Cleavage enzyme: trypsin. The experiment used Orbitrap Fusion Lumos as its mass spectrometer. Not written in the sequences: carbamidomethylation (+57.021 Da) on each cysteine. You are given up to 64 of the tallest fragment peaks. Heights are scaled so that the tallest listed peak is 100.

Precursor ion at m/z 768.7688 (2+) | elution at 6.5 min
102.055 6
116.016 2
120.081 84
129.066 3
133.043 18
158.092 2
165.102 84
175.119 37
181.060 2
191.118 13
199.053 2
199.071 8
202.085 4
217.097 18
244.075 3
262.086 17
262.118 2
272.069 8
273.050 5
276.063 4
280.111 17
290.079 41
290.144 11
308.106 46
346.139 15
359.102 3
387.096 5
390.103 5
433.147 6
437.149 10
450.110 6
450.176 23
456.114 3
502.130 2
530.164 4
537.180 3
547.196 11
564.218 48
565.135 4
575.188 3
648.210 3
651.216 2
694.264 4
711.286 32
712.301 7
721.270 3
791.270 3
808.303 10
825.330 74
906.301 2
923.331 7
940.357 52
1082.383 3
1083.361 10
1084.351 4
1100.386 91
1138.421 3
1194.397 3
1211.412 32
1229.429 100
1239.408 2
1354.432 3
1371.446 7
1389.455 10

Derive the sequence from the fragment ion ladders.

Neutral precursor mass: 1535.523 Da, from m/z 768.7688 at charge 2+.

Take water plus a proton (19.018) as the start and read the y series from the C-terminus:
y1 175.119: +156.101 = R
y2 290.144: +115.025 = D
y3 450.176: +160.032 = C(+57.02)
y4 564.218: +114.042 = N
y5 711.286: +147.068 = F
y6 825.330: +114.044 = N
y7 940.357: +115.027 = D
y8 1100.386: +160.029 = C(+57.02)
y9 1229.429: +129.043 = E
y10 1389.455: +160.026 = C(+57.02)
Between the last y ion and the whole peptide (MH+): 147.08 = F

The b series goes from the N-terminus, and its starting value is a proton (1.007):
b2 308.106: +307.099 = maybe C(+57.02) + F; order not shown
b3 437.149: +129.043 = E

Record: peptide FCECDNFNCDR, matched; mass 1535.523 Da, calculated.

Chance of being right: 0.99
Identified fragments: 1229.429: y9+, 1100.386: y8+, 120.081: imm F, 825.330: y6+, 940.357: y7+, 564.218: y4+, 308.106: b2+, 290.079: int CE, 175.119: y1+, 711.286: y5+, 1211.412: y9-H2O+, 450.176: y3+, 133.043: imm C(cam), 262.086: int CE-CO, 280.111: a2+, 547.196: y4-NH3+, 290.144: y2+, 808.303: y6-NH3+, 1389.455: y10+, 437.149: b3+, 1083.361: y8-NH3+, 272.069: int CE-H2O, 923.331: y7-NH3+, 1371.446: y10-H2O+, 102.055: imm E, 450.110: int CEC, 433.147: y3-NH3+, 276.063: int CD, 565.135: int CECD, 694.264: y5-NH3+, 1082.383: y8-H2O+, 262.118: int NF, 158.092: y1-NH3+